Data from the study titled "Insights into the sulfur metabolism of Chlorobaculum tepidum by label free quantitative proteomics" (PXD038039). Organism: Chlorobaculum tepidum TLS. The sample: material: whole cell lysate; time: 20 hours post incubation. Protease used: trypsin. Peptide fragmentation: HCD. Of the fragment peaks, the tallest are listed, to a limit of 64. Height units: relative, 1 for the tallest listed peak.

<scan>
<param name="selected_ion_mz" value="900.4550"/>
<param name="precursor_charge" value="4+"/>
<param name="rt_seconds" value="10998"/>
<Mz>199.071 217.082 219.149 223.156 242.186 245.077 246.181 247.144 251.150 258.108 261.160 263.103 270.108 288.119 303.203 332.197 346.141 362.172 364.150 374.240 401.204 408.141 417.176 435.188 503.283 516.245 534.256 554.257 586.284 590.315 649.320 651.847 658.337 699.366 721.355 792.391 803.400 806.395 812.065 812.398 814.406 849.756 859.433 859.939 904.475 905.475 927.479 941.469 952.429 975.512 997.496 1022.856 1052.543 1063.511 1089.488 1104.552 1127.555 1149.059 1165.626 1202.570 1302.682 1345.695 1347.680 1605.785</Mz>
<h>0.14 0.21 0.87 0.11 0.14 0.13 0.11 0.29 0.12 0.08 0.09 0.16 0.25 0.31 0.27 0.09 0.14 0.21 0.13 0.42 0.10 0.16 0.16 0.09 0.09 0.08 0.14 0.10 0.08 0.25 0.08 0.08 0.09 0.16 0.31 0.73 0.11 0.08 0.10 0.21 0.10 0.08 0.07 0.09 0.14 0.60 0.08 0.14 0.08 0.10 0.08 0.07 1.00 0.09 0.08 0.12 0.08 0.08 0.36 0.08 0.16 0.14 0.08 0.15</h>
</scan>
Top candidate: VFDTALKEAEQLKDEYISSEHLFIAMSEAGVK (prob. 99%)
Modified residues: none
Cleavages seen: 22 of 31
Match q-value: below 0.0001
From protein: Probable chaperone protein ClpB 2 (clpB2, Q8KA87)
Position in protein: 93-124
Observed mass: 3597.791 Da
Stretches of unproven order: V1-F2, T4-A5, L6-E8, Q11-L12, D14-E15, S18-E20, V31-K32
Identified fragments: 199.071 [internal-DT-H2O], 217.082 [internal-DT], 219.149 [a2], 223.156 [internal-HL-CO], 242.186 [internal-LK], 245.077 [internal-DE], 246.181 [y2], 247.144 [b2], 251.150 [internal-HL], 258.108 [internal-EQ], 261.160 [internal-LF], 263.103 [internal-FD], 270.108 [internal-DTA-H2O], 288.119 [internal-DTA], 303.203 [y3], 332.197 [internal-FIA], 346.141 [internal-FDT-H2O], 362.172 [b3], 364.150 [internal-FDT], 374.240 [y4], 401.204 [internal-DTAL], 408.141 [internal-DEY], 435.188 [internal-FDTA], 503.283 [y5], 516.245 [b5-H2O], 534.256 [b5], 590.315 [y6], 651.847 [y12²⁺], 721.355 [y7], 792.391 [y8], 803.400 [y15²⁺], 812.065 [b21³⁺], 812.398 [b21³⁺ 13C], 849.756 [b22³⁺], 859.433 [b15²⁺], 859.939 [y16²⁺], 904.475 [b8], 905.475 [y9], 941.469 [y17²⁺], 975.512 [b9], 1052.543 [y10], 1063.511 [y19²⁺], 1104.552 [b10], 1127.555 [y20²⁺], 1149.059 [b20²⁺], 1165.626 [y11], 1302.682 [y12], 1345.695 [b12], 1347.680 [b23²⁺], 1605.785 [y15]